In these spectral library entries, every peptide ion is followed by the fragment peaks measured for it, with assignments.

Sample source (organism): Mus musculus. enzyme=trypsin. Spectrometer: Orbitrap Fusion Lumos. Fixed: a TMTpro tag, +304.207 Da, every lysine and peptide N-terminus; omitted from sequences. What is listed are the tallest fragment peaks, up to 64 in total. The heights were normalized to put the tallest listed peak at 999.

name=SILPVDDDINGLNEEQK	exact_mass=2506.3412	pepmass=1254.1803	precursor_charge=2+
ProductMz | Height | ion
:-: | :-: | :-:
618.414 | 999 | b3
392.246 | 732 | b1
505.330 | 717 | b2
1058.580 | 587 | 
579.378 | 226 | y2
451.320 | 220 | y1
951.504 | 200 | y5
1235.654 | 179 | y8
477.336 | 166 | a2
305.214 | 164 | whole tag
230.170 | 150 | 
929.562 | 147 | b6
708.420 | 143 | y3
1246.170 | 142 | 
1121.607 | 136 | y7
590.420 | 126 | a3
1890.942 | 111 | 
364.251 | 108 | a1
487.319 | 105 | b2-H2O
1064.589 | 103 | y6
149.222 | 102 | 
837.457 | 98 | y4
1159.612 | 94 | b8
815.526 | 91 | 
1579.784 | 90 | 
1348.732 | 87 | y9
542.208 | 84 | internal-PVDDD
604.289 | 81 | 
869.203 | 79 | 
1309.452 | 79 | 
1414.206 | 78 | 
149.204 | 76 | 
1348.518 | 76 | 
622.357 | 75 | 
254.428 | 71 | 
765.443 | 70 | 
272.394 | 66 | 
149.232 | 66 | 
178.813 | 65 | 
183.226 | 64 | 
241.067 | 62 | 
228.344 | 61 | 
169.341 | 58 | 
164.539 | 57 | 
161.859 | 55 | 
123.021 | 52 | 
118.875 | 46 | 
Confidence: confident

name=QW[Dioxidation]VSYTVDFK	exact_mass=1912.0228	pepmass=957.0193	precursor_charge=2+
ProductMz | Height | ion
:-: | :-: | :-:
598.388 | 999 | y2
604.341 | 997 | 
433.273 | 738 | b1
230.170 | 708 | 
651.341 | 691 | b2
451.319 | 684 | y1
305.214 | 629 | whole tag
1752.867 | 625 | 
719.367 | 612 | 
713.414 | 560 | y3
404.282 | 483 | 
837.439 | 451 | b4
1315.647 | 439 | b8
750.410 | 435 | b3
517.366 | 398 | 
452.282 | 380 | 
788.519 | 364 | 
913.527 | 361 | y5
722.414 | 348 | a3
1101.551 | 348 | b6
1000.503 | 312 | b5
630.450 | 310 | 
739.393 | 300 | 
1163.622 | 266 | y7
1751.867 | 262 | 
717.482 | 259 | 
450.299 | 258 | 
175.120 | 232 | 
972.506 | 222 | a5
371.156 | 195 | 
1461.716 | 189 | 
770.509 | 188 | 
623.346 | 188 | a2
852.476 | 187 | 
812.483 | 180 | y4
523.319 | 175 | 
1158.667 | 171 | 
1061.521 | 162 | 
1739.862 | 153 | 
1076.589 | 152 | y6
388.287 | 152 | 
432.270 | 148 | 
1200.620 | 144 | b7
1309.651 | 144 | 
1174.607 | 143 | 
1182.610 | 142 | b7-H2O
319.193 | 141 | 
232.176 | 141 | 
982.490 | 139 | b5-H2O
424.287 | 139 | 
1229.702 | 136 | 
1390.674 | 133 | 
376.288 | 133 | 
531.340 | 129 | 
1683.845 | 125 | 
646.409 | 116 | 
1083.539 | 113 | b6-H2O
1086.584 | 107 | 
245.095 | 106 | 
491.258 | 104 | 
1734.857 | 102 | 
1735.838 | 101 | 
923.513 | 100 | 
990.483 | 100 | 
Confidence: fairly confident